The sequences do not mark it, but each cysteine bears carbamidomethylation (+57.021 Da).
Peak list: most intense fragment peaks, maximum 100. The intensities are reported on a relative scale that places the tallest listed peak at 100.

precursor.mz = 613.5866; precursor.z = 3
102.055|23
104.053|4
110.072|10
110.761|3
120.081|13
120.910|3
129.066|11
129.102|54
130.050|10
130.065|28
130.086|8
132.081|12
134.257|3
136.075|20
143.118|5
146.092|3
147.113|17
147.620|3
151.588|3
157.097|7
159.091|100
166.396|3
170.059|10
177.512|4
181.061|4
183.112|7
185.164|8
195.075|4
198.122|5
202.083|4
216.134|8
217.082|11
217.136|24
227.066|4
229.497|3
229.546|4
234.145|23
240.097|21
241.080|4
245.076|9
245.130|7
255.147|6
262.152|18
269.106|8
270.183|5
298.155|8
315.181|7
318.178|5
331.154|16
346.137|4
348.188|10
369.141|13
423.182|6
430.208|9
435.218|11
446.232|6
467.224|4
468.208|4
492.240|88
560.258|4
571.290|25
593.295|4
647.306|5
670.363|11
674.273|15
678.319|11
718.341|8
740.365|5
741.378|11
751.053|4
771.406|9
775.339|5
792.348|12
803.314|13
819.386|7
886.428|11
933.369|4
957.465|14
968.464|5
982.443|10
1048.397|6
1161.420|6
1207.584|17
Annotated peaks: imm W 159.09; y5 492.24; y1-H2O 129.10; y2 234.15; imm E 102.06; y1 147.11; y6-NH3++ 331.15; b5 674.27; b6 803.31; y7 792.35; y6 678.32; y4 435.22; y3 348.19; b3 430.21; y2-H2O 216.13; y1-NH3 130.09; b2-NH3 298.16; b2 315.18; b9 1161.42; y7-NH3 775.34; internal GSNS 346.14
Potential peptides:
* KWDEDEEDNWGSNSK | confident
Share of listed intensity explained: 47% | Cleavages seen: 11 of 14 | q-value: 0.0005 | Precursor neutral mass: 1837.738 Da

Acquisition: The sample was digested using trypsin. Acquisition was done on Q Exactive. Charge deconvolution was applied to those fragments whose charge was readable.